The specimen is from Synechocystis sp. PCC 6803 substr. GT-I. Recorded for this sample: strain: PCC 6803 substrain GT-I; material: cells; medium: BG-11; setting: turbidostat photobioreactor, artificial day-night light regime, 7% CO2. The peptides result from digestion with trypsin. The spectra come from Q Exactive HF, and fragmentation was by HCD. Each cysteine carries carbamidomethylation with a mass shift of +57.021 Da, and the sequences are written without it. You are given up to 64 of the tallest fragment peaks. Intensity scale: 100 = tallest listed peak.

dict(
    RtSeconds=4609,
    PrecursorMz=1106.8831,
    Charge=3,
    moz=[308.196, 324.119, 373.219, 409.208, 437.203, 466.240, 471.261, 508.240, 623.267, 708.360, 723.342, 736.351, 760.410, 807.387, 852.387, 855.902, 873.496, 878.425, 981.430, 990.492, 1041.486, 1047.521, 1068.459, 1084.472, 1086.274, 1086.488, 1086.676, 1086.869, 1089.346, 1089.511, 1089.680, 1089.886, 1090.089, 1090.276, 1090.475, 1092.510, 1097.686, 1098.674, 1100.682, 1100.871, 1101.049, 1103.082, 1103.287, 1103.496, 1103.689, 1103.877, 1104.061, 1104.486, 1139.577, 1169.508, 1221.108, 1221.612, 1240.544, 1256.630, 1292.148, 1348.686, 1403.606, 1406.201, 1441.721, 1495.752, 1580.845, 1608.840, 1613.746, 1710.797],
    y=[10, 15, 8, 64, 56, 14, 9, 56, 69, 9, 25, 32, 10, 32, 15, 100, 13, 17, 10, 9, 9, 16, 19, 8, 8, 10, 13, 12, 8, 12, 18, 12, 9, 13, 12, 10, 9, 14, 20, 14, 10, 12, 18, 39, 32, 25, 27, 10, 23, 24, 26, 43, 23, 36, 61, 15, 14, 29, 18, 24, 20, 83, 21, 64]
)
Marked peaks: [(466.240, "y3"), (723.342, "y6"), (852.387, "y7"), (981.430, "y8"), (1068.459, "y9"), (1169.508, "y10"), (1240.544, "y11"), (1403.606, "y12"), (1613.746, "y14"), (1710.797, "y15"), (855.902, "y15^2+"), (990.492, "y17^2+"), (1047.521, "y18^2+"), (1104.061, "y19^2+"), (1139.577, "y20^2+"), (1221.108, "y21^2+"), (1256.630, "y22^2+"), (1292.148, "y23^2+"), (1348.686, "y24^2+"), (1406.201, "y25^2+"), (1441.721, "y26^2+"), (324.119, "b3"), (437.203, "b4"), (508.240, "b5"), (623.267, "b6"), (736.351, "b7"), (807.387, "b8"), (878.425, "b9"), (1041.486, "b10"), (1495.752, "b14"), (1608.840, "b15"), (409.208, "a4"), (708.360, "a7"), (1580.845, "a15"), (1100.871, "p-18^3+"), (308.196, "int LPP"), (471.261, "int PPLY"), (1221.612, "y21^2+ M+1")]
Possible identities:
1) [-17.0265]-QPDIADIAAYALNRLPPLYATSEEGAEYQR, 0.99
Chemical formula: C148H224N38O49; Theoretical neutral mass: 3317.6204 Da; Precursor mass error: +2.1 ppm; Share of listed intensity explained: 76%; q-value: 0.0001; Species: Synechocystis sp.; Order taken from the database: Q1-D3, P17-L18, G25-E27, Y28-R30